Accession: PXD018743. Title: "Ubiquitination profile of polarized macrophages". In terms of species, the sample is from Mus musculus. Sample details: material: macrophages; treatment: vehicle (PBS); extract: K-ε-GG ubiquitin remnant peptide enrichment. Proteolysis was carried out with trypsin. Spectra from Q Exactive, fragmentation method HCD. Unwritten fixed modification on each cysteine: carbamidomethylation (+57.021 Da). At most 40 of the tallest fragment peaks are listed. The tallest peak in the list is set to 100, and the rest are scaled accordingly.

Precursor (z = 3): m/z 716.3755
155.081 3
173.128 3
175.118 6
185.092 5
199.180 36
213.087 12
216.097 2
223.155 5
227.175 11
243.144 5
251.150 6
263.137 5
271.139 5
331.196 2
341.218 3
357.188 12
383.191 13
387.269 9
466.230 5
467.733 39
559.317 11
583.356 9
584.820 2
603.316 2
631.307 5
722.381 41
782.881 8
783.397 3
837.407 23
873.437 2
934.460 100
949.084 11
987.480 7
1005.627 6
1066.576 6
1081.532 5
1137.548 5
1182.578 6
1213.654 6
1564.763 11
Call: LINK(gg)PGLDTFPDYGDVLR
Confidence: 99%
Runners-up: none close
Chemical formula: C97H151N25O30 | Precursor mass error: -0.6 ppm | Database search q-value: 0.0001 | Residues the ladder does not order: P5-D8, G14-D15, V16-L17
Explained peaks:
int PG 155.081
y1 175.118
int PD-CO 185.092
a2 199.180
int PD 213.087
b2 227.175
b3 341.218
int NK(gg) 357.188
int PGLD 383.191
y3 387.269
y8^2 467.733
y5 559.317
b4 583.356
int PGLDTF 631.307
y6 722.381
y14^2 782.881
y7 837.407
y8 934.460
b9 1066.576
y9 1081.532
y10 1182.578
b10 1213.654
y14 1564.763